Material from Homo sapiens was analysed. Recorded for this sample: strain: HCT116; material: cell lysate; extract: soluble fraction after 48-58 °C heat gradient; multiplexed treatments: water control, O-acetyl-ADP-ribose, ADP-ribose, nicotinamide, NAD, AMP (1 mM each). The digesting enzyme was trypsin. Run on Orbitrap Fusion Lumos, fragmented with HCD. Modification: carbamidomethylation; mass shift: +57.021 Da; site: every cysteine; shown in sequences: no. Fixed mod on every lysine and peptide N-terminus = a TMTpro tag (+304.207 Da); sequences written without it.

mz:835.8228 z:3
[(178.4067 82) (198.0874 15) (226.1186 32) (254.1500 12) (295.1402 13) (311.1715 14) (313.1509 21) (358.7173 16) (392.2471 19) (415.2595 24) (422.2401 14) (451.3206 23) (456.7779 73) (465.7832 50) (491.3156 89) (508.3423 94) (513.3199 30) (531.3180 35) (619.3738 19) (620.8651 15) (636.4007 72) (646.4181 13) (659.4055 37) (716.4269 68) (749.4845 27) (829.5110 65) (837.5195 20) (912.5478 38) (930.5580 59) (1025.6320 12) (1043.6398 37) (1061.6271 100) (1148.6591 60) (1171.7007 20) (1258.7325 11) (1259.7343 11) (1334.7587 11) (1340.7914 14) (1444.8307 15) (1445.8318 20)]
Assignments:
m/z 226.1186: internal PQ
m/z 295.1402: internal SPQ-H2O
m/z 313.1509: internal SPQ
m/z 392.2471: b1
m/z 451.3206: y1
m/z 491.3156: b2
m/z 508.3423: y2
m/z 531.3180: y7 2+
m/z 619.3738: y3-NH3
m/z 636.4007: y3
m/z 659.4055: b4
m/z 716.4269: b5
m/z 749.4845: y4
m/z 829.5110: b6
m/z 912.5478: b7-H2O
m/z 930.5580: b7
m/z 1025.6320: b8-H2O
m/z 1043.6398: b8
m/z 1061.6271: y7
m/z 1148.6591: y8
m/z 1171.7007: b9
m/z 1258.7325: b10
m/z 1259.7343: b10 isotope
m/z 1334.7587: y10
m/z 1444.8307: b12
m/z 1445.8318: b12 isotope
Matches:
  SVPAGLTLQSVSPQSLQGK (prob. 99%)
Monoisotopic mass: 2504.4459 Da
Precursor error: +0.3 ppm
Cleavages seen: 15 of 18
Protein match: Pleckstrin homology domain-containing family A member 5 (PLEKHA5, Q9HAU0)
Neutral mass: 2504.447 Da